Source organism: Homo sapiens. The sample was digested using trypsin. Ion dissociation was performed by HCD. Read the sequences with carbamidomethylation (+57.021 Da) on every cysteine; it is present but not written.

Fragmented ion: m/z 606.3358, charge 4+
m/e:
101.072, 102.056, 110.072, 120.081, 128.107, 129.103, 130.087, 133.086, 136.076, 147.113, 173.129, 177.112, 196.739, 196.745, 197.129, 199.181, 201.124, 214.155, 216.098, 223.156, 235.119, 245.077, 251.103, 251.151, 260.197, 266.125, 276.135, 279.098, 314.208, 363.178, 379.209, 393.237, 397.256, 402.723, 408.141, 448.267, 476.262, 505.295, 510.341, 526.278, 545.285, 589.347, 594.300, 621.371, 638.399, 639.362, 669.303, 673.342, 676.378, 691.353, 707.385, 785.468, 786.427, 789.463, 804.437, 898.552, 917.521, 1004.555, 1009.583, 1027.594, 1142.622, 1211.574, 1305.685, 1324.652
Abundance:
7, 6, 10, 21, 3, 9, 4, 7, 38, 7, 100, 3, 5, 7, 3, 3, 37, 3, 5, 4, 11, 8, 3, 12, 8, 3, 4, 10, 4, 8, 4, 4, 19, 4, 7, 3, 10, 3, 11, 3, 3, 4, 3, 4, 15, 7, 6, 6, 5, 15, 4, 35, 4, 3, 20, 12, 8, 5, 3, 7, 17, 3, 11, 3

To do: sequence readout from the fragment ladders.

The precursor has m/z 606.3358 and charge 4+, which gives a neutral mass of 2421.314 Da.

y series read C-terminus first; origin at water plus a proton (19.018):
y1 147.113: +128.095 = K
y2 260.197: +113.084 = L/I
y3 397.256: +137.059 = H
y4 510.341: +113.085 = L/I
y5 638.399: +128.058 = Q
y6 785.468: +147.069 = F
y7 898.552: +113.084 = L/I
y8 1027.594: +129.042 = E
y9 1142.622: +115.028 = D
y10 1305.685: +163.063 = Y
Last y ion to MH+: 1116.64 = an unread stretch

Reading the b ions from the N-terminus, with a proton (1.007) as the start:
b2 201.124: +200.117 = perhaps L/I + S, or T + V (order unknown)
b3 314.208: +113.084 = L/I
b? 676.378: +362.170 = an unread stretch
b? 789.463: +113.085 = L/I
b? 1004.555: +215.092 = perhaps N + T, or Q + S (order unknown)

b 1004.555 plus y 1305.685 differs from the neutral mass plus two protons by 113.09 = L/I

Sequence with mass gaps: <200.117>L<362.170>L<215.092>LYDELFQLHLK. Any L could be I.

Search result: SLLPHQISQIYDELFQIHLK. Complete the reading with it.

200.117: SL, 200.116 by calculation
362.170: PHQ, 362.170 by calculation
215.092: SQ, 215.091 by calculation
Peptide mass: 2421.306 Da (calculated).

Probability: 0.99
Peak identities: 147.11 = y1, 260.20 = y2, 397.26 = y3, 510.34 = y4, 638.40 = y5, 785.47 = y6, 393.24 = y6 2+, 898.55 = y7, 1027.59 = y8, 1142.62 = y9, 1305.69 = y10, 201.12 = b2, 314.21 = b3, 676.38 = b6, 789.46 = b7, 1004.56 = b9, 129.10 = y1-H2O, 130.09 = y1-NH3, 621.37 = y5-NH3, 1009.58 = y8-H2O, 505.30 = y8-H2O 2+, 173.13 = a2, 216.10 = internal SQ, 223.16 = internal IH-CO, 235.12 = internal PH, 245.08 = internal DE, 251.10 = internal YD-CO, 251.15 = internal IH, 266.13 = internal HQ, 276.14 = internal FQ, 279.10 = internal YD, 363.18 = internal PHQ, 379.21 = internal HQI, 408.14 = internal YDE, 476.26 = internal LPHQ, 526.28 = internal FQIH, 691.35 = internal PHQISQ, 101.07 = immonium Q, 102.06 = immonium E, 110.07 = immonium H, 120.08 = immonium F, 136.08 = immonium Y